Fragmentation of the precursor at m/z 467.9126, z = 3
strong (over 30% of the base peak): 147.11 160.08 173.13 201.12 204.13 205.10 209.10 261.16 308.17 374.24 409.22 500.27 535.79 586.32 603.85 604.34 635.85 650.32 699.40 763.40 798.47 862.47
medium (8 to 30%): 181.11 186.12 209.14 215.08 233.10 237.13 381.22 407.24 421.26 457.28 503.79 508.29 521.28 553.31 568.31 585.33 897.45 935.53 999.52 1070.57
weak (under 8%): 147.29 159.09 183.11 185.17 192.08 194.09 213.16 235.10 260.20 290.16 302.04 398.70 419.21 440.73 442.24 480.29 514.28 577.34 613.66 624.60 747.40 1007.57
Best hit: MTVGHILEM[+15.9949]IGGK
Match probability: 99%
Modified residues: oxidation on M9 | Formula: C60H104N16O18S2 | Calculated monoisotopic mass: 1400.7156 Da | Explained intensity: 51% | Backbone bonds with an ion: 10 of 12 | Protein match: DNA-directed RNA polymerase subunit beta (TVG1237894, Q979F3) | Protein positions: 993-1005 | Residues whose order the peaks leave open: G4-I6
Explained peaks: 147.11 = y1; 186.12 = y2-18; 204.13 = y2; 205.10 = a2; 215.08 = b2-18; 233.10 = b2; 261.16 = y3; 308.17 = GHI internal; 374.24 = y4; 407.24 = VGHI internal; 421.26 = GHIL internal; 457.28 = y5-64; 503.79 = y10-64^2; 521.28 = y5; 535.79 = y10^2; 585.33 = y11^2; 586.32 = y6-64; 603.85 = y12-64^2; 604.34 = y12-64^2 M+1; 635.85 = y12^2; 650.32 = y6; 699.40 = y7-64; 763.40 = y7; 1070.57 = y10

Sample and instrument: The study asks what drives the large variation in nucleoid-associated protein (NAP) abundance across archaea, combining phylogenomics with quantitative proteomics. This deposit holds whole-cell extract proteomes of Methanomassiliicoccus luminyensis, used to measure relative NAP investment as a fraction of total protein. Conditions of this sample: organism: Methanomassiliicoccus luminyensis; strain: DSM 25720; material: cells; extract: whole cell extract; time: 10 days growth. Protease for the digest: trypsin. Run on Q Exactive, fragmented with HCD.